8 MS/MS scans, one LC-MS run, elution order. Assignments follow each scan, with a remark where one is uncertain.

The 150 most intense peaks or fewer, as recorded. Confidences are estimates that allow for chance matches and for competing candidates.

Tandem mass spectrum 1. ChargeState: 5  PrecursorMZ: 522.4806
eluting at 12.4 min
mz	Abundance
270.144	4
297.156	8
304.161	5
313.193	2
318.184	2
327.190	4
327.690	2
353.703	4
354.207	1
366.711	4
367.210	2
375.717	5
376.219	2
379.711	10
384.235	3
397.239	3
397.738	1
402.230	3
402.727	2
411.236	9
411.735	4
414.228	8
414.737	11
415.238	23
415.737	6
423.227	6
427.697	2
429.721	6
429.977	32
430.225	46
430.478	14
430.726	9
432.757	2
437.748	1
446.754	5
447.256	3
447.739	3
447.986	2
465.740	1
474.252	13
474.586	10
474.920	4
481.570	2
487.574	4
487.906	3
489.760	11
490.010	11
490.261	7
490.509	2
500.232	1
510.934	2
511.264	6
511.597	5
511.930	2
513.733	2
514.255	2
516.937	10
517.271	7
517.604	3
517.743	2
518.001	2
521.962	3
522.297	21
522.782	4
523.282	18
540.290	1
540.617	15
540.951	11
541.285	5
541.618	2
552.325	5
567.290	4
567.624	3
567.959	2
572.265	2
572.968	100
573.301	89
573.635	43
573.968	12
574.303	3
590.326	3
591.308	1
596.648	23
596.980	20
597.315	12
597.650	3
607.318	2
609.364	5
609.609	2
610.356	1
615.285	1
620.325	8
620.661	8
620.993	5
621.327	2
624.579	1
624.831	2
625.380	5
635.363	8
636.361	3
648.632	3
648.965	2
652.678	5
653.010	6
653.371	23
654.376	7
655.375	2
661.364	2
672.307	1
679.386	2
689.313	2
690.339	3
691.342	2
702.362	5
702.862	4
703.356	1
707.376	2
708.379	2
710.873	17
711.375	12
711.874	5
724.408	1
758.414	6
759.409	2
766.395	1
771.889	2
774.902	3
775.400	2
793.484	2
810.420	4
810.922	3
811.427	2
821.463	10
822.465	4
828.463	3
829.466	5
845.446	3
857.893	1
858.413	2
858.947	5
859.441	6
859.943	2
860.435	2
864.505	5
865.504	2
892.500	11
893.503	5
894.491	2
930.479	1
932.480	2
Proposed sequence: LNRPATPAAPAQPAGPRPNAAREER
Estimated confidence: near certain
Lower-ranked matches: none close
Calculated mass: 2607.3742 Da; Species: Myxococcus xanthus; Stretches of unproven order: L1-R3, P4-A5, P13-E23, E24-R25
Matched peaks:
572.968 y16(3+)
573.301 y16(3+) 13C
573.635 y16(3+) 13C2
653.371 b6
596.648 y17(3+)
596.980 y17(3+) 13C
710.873 y13(2+)
540.617 y15(3+)
474.252 y13(3+)
573.968 y16(3+) 13C3
597.315 y17(3+) 13C2
711.375 y13(2+) 13C
892.500 b9
540.951 y15(3+) 13C
821.463 b8
474.586 y13(3+) 13C
516.937 y14(3+)
411.236 b8(2+)
620.325 y18(3+)
635.363 b6-H2O
297.156 int PAQ
620.661 y18(3+) 13C
654.376 b6 13C
517.271 y14(3+) 13C
653.010 y19(3+) 13C
893.503 b9 13C
711.874 y13(2+) 13C2
702.362 y13-NH3(2+)
541.285 y15(3+) 13C2
864.505 a9
375.717 b7(2+)
652.678 y19(3+)
620.993 y18(3+) 13C2
552.325 b5
304.161 y2
446.754 b9(2+)
858.947 y16(2+)
625.380 a6
327.190 b6(2+)
411.735 b8(2+) 13C
366.711 b7-H2O(2+)
822.465 b8 13C
810.420 y15(2+)
270.144 int PAT
702.862 y13-NH3(2+) 13C
474.920 y13(3+) 13C2
517.604 y14(3+) 13C2
810.922 y15(2+) 13C
636.361 b6-H2O 13C
384.235 b3
597.650 y17(3+) 13C3
402.230 b8-H2O(2+)
447.256 b9(2+) 13C
774.902 y14(2+)
775.400 y14(2+) 13C
318.184 b6-H2O(2+)
367.210 b7-H2O(2+) 13C
376.219 b7(2+) 13C
541.618 y15(3+) 13C3
865.504 a9 13C
621.327 y18(3+) 13C3
655.375 b6 13C2
811.427 y15(2+) 13C2
327.690 b6(2+) 13C
437.748 b9-H2O(2+)
766.395 y14-NH3(2+)

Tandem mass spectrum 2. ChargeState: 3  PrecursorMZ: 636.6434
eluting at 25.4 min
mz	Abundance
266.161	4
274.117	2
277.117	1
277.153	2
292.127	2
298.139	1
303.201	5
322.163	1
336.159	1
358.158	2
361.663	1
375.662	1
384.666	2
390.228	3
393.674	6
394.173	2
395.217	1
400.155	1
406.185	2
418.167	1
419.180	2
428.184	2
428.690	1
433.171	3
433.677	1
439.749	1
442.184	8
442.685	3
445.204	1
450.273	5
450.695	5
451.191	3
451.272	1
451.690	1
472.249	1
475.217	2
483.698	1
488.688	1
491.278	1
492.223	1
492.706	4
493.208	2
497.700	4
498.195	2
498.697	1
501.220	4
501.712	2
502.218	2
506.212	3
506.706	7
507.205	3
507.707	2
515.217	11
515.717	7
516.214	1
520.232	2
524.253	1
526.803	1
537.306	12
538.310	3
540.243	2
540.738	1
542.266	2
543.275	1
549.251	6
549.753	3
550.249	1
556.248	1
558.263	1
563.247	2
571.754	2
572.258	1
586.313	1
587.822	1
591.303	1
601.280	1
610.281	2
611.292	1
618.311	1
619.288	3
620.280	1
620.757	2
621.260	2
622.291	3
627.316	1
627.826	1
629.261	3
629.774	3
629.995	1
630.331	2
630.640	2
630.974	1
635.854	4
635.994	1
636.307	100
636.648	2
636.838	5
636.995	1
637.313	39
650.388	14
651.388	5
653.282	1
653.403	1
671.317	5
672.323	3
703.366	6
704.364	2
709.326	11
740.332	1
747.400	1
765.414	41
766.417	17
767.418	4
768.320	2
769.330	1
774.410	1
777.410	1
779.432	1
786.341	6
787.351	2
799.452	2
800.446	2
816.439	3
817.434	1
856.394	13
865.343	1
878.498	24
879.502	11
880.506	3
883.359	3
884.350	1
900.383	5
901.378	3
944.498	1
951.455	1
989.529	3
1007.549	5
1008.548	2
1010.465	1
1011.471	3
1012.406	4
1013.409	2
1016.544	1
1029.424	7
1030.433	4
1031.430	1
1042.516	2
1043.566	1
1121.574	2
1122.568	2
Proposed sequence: HKFEEDNELDLSFGVK at M+1
Estimated confidence: near certain
Lower-ranked matches: none close
Calculated mass: 1905.9109 Da; Stretches of unproven order: H1-K2, F3-E4, G14-K16
Matched peaks:
636.307 parent(3+)
765.414 y7
878.498 y8
766.417 y7 13C
650.388 y6
537.306 y5
879.502 y8 13C
515.217 b8(2+)
442.184 b7-NH3(2+)
1029.424 b8
506.706 b8-NH3(2+)
515.717 b8(2+) 13C
393.674 b6(2+)
786.341 b6
1007.549 y9
900.383 b7
303.201 y3
671.317 b5
651.388 y6 13C
450.273 y4
450.695 b7(2+)
767.418 y7 13C2
1012.406 b8-NH3
1030.433 b8 13C
266.161 b2
629.261 b10(2+)
538.310 y5 13C
883.359 b7-NH3
507.205 b8-NH3(2+) 13C
901.378 b7 13C
442.685 b7-NH3(2+) 13C
506.212 b8-H2O(2+)
880.506 y8 13C2
989.529 y9-H2O
672.323 b5 13C
630.640 parent-NH3(3+)
787.351 b6 13C
384.666 b6-H2O(2+)
768.320 b6-H2O
1008.548 y9 13C
1013.409 b8-NH3 13C
620.757 b10-NH3(2+)
358.158 int ELD
563.247 b9-NH3(2+)
571.754 b9(2+)
394.173 b6(2+) 13C
292.127 int SFG
542.266 b4
1122.568 y10 13C
1121.574 y10
274.117 int SFG-H2O
621.260 b10-NH3(2+) 13C
507.707 b8-NH3(2+) 13C2
336.159 b5(2+)
572.258 b9(2+) 13C
630.974 parent-NH3(3+) 13C
451.272 y4 13C
1031.430 b8 13C2
516.214 b8(2+) 13C2
524.253 b4-H2O
395.217 b3-H2O
543.275 b4 13C
747.400 y7-H2O
439.749 y8(2+)
277.117 int FE
769.330 b6-H2O 13C

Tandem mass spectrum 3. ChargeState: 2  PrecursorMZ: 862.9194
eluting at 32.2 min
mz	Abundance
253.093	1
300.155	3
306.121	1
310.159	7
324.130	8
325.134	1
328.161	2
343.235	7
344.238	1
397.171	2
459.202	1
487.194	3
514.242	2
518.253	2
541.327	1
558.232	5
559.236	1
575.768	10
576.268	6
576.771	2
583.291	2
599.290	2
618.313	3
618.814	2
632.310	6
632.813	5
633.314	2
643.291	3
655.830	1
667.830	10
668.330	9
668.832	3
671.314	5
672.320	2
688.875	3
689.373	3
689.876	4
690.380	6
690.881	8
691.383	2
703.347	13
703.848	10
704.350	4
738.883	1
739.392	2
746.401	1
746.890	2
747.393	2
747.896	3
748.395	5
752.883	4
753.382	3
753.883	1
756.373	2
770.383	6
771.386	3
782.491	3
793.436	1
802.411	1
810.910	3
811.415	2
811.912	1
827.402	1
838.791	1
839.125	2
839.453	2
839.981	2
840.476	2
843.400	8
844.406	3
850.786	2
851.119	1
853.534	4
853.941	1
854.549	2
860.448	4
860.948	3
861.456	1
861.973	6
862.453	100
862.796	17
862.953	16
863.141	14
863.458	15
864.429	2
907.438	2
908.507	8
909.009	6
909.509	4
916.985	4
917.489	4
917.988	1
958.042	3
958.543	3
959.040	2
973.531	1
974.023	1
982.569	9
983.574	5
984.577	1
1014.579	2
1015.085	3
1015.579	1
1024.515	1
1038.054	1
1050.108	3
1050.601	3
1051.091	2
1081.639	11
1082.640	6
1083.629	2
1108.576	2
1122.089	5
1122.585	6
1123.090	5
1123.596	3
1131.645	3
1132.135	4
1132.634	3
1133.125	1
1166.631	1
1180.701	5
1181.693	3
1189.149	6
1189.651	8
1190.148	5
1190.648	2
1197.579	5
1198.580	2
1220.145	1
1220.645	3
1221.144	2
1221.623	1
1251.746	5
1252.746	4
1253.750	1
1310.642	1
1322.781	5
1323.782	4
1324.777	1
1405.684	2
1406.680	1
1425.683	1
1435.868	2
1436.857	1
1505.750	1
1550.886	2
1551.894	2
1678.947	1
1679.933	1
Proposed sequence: EGIDLK(+226.08)SIEWTAH
Estimated confidence: toss-up
Lower-ranked matches: none close
Matched peaks:
843.400 y7
1197.579 y8
643.291 y5
844.406 y7 13C
300.155 b3
1198.580 y8 13C
328.161 y3
514.242 y4
756.373 y6
397.171 b4-H2O
599.290 y8(2+)
655.830 y9(2+)
1310.642 y9
1425.683 y10

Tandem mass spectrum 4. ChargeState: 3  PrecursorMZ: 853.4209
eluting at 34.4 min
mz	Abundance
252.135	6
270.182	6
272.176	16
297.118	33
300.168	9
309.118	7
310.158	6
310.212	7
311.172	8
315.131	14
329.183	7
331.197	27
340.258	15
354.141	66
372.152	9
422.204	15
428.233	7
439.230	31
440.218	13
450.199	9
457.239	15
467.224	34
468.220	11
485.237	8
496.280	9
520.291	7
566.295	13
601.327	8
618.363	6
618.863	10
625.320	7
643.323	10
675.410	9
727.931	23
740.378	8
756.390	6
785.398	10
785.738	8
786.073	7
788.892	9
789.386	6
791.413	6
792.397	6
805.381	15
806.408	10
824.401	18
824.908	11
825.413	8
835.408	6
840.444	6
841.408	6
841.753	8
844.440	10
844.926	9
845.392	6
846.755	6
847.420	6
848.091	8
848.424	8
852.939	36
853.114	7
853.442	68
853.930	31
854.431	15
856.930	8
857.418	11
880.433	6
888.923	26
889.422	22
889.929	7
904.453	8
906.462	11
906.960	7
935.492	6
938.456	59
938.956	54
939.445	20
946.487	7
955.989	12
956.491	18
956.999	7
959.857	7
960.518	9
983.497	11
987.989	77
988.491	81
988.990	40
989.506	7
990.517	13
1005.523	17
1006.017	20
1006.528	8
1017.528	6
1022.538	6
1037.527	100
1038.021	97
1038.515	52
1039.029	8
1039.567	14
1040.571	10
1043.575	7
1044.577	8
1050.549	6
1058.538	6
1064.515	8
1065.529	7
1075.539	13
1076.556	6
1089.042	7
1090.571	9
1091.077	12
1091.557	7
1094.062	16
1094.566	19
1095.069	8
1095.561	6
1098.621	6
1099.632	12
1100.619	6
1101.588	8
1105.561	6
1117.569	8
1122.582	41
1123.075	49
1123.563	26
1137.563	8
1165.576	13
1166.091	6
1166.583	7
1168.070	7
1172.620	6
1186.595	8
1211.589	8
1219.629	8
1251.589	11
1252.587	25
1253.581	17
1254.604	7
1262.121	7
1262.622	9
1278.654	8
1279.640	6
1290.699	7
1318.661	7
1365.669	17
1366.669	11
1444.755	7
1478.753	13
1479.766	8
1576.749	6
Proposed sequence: EGQGLVVVEAM(+15.99)K(+226.08)MENELKSPK
Estimated confidence: toss-up
Lower-ranked matches: EGQGLVVVEAMK(+226.08)M(+15.99)ENELKSPK - long shot
Matched peaks (best match):
1037.527 y16(2+)
1038.021 y16(2+) 13C
988.491 y15(2+) 13C
987.989 y15(2+)
354.141 b4-H2O
938.456 y14(2+)
938.956 y14(2+) 13C
1038.515 y16(2+) 13C2
1123.075 y18(2+) 13C
1122.582 y18(2+)
988.990 y15(2+) 13C2
467.224 b5-H2O
297.118 b3-H2O
331.197 y3
888.923 y13(2+)
889.422 y13(2+) 13C
1006.017 y16-CH4SO(2+) 13C
1094.566 y17(2+) 13C
824.401 y12(2+)
956.491 y15-CH4SO(2+) 13C
1005.523 y16-CH4SO(2+)
1094.062 y17(2+)
457.239 a5
315.131 b3
566.295 b6-H2O
1075.539 y9
955.989 y15-CH4SO(2+)
906.462 y14-CH4SO(2+)
824.908 y12(2+) 13C
372.152 b4
788.892 y11(2+)
1095.069 y17(2+) 13C2
825.413 y12(2+) 13C2
1186.595 y19(2+)
485.237 b5
956.999 y15-CH4SO(2+) 13C2
906.960 y14-CH4SO(2+) 13C
889.929 y13(2+) 13C2
1279.640 parent(2+)
792.397 y12-CH4SO(2+)
270.182 int GLV
1576.749 y11

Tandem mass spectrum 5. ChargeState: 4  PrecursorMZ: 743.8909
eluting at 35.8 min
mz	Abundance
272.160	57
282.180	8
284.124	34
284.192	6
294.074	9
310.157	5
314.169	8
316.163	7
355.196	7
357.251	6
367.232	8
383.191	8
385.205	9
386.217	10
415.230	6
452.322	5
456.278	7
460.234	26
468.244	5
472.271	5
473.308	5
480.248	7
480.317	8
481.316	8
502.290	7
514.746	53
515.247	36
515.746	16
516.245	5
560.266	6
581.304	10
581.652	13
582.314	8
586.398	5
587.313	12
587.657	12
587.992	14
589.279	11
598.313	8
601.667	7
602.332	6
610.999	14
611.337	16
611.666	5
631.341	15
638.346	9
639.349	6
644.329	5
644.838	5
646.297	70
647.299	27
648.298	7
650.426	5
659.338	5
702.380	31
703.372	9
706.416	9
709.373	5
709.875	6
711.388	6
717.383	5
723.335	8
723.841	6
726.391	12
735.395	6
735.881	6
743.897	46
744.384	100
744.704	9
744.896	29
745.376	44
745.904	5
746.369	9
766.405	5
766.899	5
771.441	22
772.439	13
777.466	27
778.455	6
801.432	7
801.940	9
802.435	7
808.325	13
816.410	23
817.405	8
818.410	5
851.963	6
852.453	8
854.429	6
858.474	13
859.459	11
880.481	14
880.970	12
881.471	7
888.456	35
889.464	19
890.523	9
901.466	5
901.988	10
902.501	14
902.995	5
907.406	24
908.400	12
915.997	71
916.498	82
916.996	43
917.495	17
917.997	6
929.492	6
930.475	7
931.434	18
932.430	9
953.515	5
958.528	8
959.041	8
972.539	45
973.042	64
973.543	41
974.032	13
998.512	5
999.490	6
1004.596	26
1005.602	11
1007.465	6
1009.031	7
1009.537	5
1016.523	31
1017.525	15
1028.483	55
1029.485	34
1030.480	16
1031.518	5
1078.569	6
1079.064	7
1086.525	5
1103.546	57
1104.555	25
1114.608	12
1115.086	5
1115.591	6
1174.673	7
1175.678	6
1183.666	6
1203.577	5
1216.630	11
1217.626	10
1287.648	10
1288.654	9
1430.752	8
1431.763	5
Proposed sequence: ISVVGADKHPLYHALTGAIPDAVGEGPMR at M+1
Estimated confidence: very likely
Lower-ranked matches: none close
Calculated mass: 2970.5386 Da; Stretches of unproven order: I1-G5, A6-H13, A14-L15, A22-V23, G26-R29
Matched peaks:
916.498 b18(2+) 13C
915.997 b18(2+)
646.297 y6
973.042 b19(2+) 13C
272.160 int LTG
1028.483 y10
514.746 y10(2+)
972.539 b19(2+)
916.996 b18(2+) 13C2
973.543 b19(2+) 13C2
515.247 y10(2+) 13C
1029.485 y10 13C
284.124 int PDA
647.299 y6 13C
460.234 y4
816.410 y8
931.434 y9
917.495 b18(2+) 13C3
611.337 b18(3+) 13C
515.746 y10(2+) 13C2
1030.480 y10 13C2
880.481 b17(2+)
610.999 b18(3+)
587.313 b17(3+)
589.279 y5
385.205 y3-H2O
932.430 y9 13C
801.940 b15(2+) 13C
282.180 b3-H2O
383.191 int PDAV
802.435 b15(2+) 13C2
648.298 y6 13C2
801.432 b15(2+)
456.278 b5
1079.064 b21(2+) 13C
1078.569 b21(2+)
851.963 b16(2+)
709.875 b13(2+) 13C
611.666 b18(3+) 13C2
709.373 b13(2+)
516.245 y10(2+) 13C3

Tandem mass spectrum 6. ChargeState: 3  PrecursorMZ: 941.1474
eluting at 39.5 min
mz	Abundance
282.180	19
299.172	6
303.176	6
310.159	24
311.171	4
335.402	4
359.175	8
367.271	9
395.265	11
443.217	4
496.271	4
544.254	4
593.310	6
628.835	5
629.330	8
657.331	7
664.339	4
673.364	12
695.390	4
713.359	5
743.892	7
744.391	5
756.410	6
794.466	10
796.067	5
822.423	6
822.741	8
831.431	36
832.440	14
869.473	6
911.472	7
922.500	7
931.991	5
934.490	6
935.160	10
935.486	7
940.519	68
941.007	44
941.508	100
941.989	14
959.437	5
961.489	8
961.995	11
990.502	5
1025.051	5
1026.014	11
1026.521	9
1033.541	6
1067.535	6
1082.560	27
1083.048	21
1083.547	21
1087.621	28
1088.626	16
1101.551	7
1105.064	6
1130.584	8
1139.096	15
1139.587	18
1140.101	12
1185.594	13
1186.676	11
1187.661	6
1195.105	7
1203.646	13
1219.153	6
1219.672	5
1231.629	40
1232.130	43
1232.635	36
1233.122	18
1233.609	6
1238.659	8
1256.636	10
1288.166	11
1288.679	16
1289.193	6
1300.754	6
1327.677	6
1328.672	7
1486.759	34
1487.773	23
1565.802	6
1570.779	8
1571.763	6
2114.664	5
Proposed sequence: MNIGQILETHLGWAAK(+226.08)GTGEALQR at M+1
Estimated confidence: very likely
Lower-ranked matches: none close
Calculated mass: 2819.4211 Da; Species: Myxococcus xanthus; Stretches of unproven order: M1-N2, G4-Q5, T9-L11, G12-W13, G17-T18, G19-L22, Q23-R24
Matched peaks:
1232.130 y21(2+) 13C
1231.629 y21(2+)
831.431 y8
1232.635 y21(2+) 13C2
1082.560 y18(2+)
1288.679 y22(2+) 13C
1139.096 y19(2+)
832.440 y8 13C
1185.594 y9
673.364 y6
961.995 y16(2+) 13C
1026.014 y17(2+)
1288.166 y22(2+)
1256.636 y10
1026.521 y17(2+) 13C
359.175 b3
1570.779 y13
1130.584 y19-NH3(2+)
961.489 y16(2+)
657.331 b6
1328.672 y11 13C
1327.677 y11
1233.609 b11-NH3
299.172 int IGQ
756.410 y7-H2O
303.176 y2
593.310 y9(2+)
628.835 y10(2+)
664.339 y11(2+)
544.254 b5

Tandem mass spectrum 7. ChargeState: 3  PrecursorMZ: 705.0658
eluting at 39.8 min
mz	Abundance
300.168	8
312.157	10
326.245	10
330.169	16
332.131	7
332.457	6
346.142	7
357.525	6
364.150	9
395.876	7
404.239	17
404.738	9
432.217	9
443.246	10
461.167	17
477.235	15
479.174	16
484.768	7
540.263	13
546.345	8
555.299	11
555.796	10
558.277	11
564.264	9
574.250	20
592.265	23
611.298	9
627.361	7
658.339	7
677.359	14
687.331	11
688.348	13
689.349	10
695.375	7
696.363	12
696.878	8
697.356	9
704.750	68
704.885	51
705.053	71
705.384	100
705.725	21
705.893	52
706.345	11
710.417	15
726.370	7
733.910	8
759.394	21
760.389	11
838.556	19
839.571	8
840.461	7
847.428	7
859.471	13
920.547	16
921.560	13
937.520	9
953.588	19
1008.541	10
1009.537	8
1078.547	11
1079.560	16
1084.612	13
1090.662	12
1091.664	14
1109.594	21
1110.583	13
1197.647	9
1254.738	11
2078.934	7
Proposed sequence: TRPELLPLIGYVAHSAAFR at M+2
Estimated confidence: very likely
Lower-ranked matches: none close
Calculated mass: 2110.1687 Da; Species: Myxococcus xanthus; Stretches of unproven order: T1-L6, H14-R19
Matched peaks:
759.394 y7
404.239 b7(2+)
920.547 b8
710.417 b6
1091.664 b10 13C
688.348 y6
1090.662 b10
1078.547 y10
689.349 y6 13C
404.738 b7(2+) 13C
840.461 y8-H2O
627.361 b11(2+)

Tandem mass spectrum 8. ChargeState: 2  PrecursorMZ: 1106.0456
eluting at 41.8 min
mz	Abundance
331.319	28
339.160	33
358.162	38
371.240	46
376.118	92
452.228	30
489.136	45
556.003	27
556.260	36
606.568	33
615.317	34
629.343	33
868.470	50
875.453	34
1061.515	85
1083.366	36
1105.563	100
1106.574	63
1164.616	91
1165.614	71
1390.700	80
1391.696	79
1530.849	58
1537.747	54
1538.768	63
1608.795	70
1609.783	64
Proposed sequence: MDEIIAFSELGEFIDEPVR at M+1
Estimated confidence: very likely
Lower-ranked matches: none close
Calculated mass: 2209.0613 Da; Stretches of unproven order: M1-E3, S8-L10, G11-E12, F13-I14, D15-E16, P17-R19
Matched peaks:
376.118 b3
1061.515 y9
1390.700 y12
1391.696 y12 13C
1608.795 y14
1537.747 y13
371.240 y3
358.162 int DEI
615.317 y5
875.453 y7

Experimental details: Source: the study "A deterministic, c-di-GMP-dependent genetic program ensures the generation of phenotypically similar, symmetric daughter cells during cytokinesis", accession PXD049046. The sample derives from Myxococcus xanthus. Recorded for this sample: material: cells; treatment: biotin 100 µM and cephalexin 35 µg/ml; time: 4 h; medium: 1% CTT liquid medium; extract: streptavidin enrichment of biotinylated proteins, on-bead tryptic digest. The protease here was trypsin. Tandem mass spectra were obtained on Orbitrap Exploris 480 by means of HCD fragmentation.